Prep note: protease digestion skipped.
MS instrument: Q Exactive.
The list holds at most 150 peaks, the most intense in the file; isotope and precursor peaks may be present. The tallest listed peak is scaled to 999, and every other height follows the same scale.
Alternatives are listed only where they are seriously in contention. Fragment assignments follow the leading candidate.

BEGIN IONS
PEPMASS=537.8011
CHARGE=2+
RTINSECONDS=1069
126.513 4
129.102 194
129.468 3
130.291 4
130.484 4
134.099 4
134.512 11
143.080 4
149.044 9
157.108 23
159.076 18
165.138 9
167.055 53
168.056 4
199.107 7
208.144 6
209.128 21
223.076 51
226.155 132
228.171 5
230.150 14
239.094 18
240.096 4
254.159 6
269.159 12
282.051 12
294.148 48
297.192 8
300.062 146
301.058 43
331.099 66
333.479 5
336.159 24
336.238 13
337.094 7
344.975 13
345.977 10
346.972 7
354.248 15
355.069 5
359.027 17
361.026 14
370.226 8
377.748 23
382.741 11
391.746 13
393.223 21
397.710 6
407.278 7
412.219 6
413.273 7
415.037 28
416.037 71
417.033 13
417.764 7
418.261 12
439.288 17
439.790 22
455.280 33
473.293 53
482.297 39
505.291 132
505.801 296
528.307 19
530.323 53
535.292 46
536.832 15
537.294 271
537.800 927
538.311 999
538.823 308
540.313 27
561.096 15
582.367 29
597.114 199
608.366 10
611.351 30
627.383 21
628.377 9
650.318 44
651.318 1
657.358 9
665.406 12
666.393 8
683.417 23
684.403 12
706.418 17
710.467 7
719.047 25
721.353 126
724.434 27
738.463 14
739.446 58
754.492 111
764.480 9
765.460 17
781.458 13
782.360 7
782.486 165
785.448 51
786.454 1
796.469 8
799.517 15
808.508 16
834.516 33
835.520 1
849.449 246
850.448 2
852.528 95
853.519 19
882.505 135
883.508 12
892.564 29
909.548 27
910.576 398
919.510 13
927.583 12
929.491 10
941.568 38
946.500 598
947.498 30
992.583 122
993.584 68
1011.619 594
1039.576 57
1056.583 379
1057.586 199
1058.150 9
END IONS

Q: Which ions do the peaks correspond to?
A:
ion	m/z
y_2-CH4SO	159.08
b_2-H2O	208.14
b_2-NH3	209.13
y_2	223.08
b_2	226.16
int(PKA)	297.19
y_3	336.16
b_3-H2O	336.24
b_3	354.25
b_7 2+	370.23
b_4-H2O	407.28
int(PKAD)	412.22
b_8-H2O 2+	417.76
b_9 2+	455.28
precursor-CH4SO 2+	505.80
y_5	535.29
precursor 2+	537.80
b_5	540.31
b_6	611.35
y_6	650.32
y_6 isotope	651.32
y_7-CH4SO	657.36
y_7	721.35
b_7	739.45
y_8-CH4SO	785.45
y_8-CH4SO isotope	786.45
b_8-H2O	834.52
b_8-H2O isotope	835.52
y_8	849.45
y_8 isotope	850.45
b_8	852.53
y_9-CH4SO	882.51
y_9-CH4SO isotope	883.51
b_9	909.55
y_9	946.50
y_9 isotope	947.50

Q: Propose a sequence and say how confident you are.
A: KPKADAKLGM(+15.99)
Est. probability: 0.99

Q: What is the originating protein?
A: Guanine nucleotide-binding protein subunit beta-like protein 1 (GNB1L, Q9BYB4), residues 155 to 164.